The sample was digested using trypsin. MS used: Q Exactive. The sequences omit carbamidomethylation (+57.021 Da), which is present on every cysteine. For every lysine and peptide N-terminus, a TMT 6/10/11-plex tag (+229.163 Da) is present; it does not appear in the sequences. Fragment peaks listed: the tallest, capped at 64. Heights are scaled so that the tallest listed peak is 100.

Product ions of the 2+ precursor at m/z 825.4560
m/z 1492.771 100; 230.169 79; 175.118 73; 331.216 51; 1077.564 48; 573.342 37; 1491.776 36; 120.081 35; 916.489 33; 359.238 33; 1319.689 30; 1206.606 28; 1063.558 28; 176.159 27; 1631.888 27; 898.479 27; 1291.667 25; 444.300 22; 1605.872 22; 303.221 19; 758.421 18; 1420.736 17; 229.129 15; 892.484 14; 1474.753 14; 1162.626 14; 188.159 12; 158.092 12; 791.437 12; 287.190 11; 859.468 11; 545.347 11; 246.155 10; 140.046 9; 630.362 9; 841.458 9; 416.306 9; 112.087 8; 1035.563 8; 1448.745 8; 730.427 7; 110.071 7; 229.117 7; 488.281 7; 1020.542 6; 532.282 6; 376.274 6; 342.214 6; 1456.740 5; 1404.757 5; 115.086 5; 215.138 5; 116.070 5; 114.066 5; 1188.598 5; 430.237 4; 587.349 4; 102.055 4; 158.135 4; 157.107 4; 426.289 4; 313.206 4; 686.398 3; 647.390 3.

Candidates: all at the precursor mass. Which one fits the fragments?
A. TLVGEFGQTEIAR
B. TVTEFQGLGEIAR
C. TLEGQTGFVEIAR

The answer is C, TLEGQTGFVEIAR. Number of matched b and y ions: 11 for A, 9 for B and 22 for C.

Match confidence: 0.99
Annotated peaks: 175.118 y1 | 246.155 y2 | 359.238 y3 | 488.281 y4 | 587.349 y5 | 791.437 y7 | 892.484 y8 | 1020.542 y9 | 1077.564 y10 | 1206.606 y11 | 1319.689 y12 | 331.216 b1 | 444.300 b2 | 573.342 b3 | 630.362 b4 | 758.421 b5 | 859.468 b6 | 916.489 b7 | 1063.558 b8 | 1162.626 b9 | 1291.667 b10 | 1404.757 b11 | 157.107 y1-H2O | 158.092 y1-NH3 | 229.129 y2-NH3 | 342.214 y3-NH3 | 1188.598 y11-H2O | 426.289 b2-H2O | 841.458 b6-H2O | 898.479 b7-H2O | 303.221 a1 | 416.306 a2 | 545.347 a3 | 730.427 a5 | 1035.563 a8 | 229.117 internal VE | 102.055 imm(E) | 112.087 imm(R-NH3) | 120.081 imm(F) | 230.169 cleaved tag